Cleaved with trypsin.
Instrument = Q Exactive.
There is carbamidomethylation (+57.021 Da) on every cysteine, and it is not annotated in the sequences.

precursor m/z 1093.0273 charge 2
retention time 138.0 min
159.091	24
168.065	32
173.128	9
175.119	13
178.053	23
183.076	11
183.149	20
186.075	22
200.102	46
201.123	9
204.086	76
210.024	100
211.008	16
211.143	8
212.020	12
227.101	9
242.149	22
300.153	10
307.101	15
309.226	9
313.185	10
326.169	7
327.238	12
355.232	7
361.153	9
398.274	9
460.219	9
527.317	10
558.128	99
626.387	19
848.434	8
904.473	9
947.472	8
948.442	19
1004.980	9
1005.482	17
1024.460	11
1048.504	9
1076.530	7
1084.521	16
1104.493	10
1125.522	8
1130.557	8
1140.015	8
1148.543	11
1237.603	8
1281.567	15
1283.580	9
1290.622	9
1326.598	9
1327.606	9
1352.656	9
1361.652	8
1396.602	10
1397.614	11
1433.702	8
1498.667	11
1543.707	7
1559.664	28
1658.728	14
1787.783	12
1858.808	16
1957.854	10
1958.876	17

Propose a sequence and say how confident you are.
KVVAEVYDQERFDNSDLSA (confidence 99%)

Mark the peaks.
y9 = 1024.460, y11 = 1281.567, y12 = 1396.602, y13 = 1559.664, y14 = 1658.728, y15 = 1787.783, y16 = 1858.808, y17 = 1957.854, b3 = 327.238, b4 = 398.274, b5 = 527.317, b6 = 626.387, b8 = 904.473, b16++ = 948.442, b17++ = 1004.980, b18++ = 1048.504, b2-NH3 = 211.143, b3-H2O = 309.226, parent-NH3++ = 1084.521, internal-VAE = 300.153, b17++ isotope = 1005.482, y12 isotope = 1397.614

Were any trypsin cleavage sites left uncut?
The count is 2, after K1 and R11.

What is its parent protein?
Poly(U)-binding-splicing factor PUF60 (PUF60, Q9UHX1, Homo sapiens), residues 541 to 559; number of other genes with the same peptide: 1.

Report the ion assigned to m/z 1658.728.
m/z 1658.728 is identified as y14, representing the last 14 residues (VYDQERFDNSDLSA), charge 1+.

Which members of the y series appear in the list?
y9, y11, y12, y13, y14, y15, y16 and y17.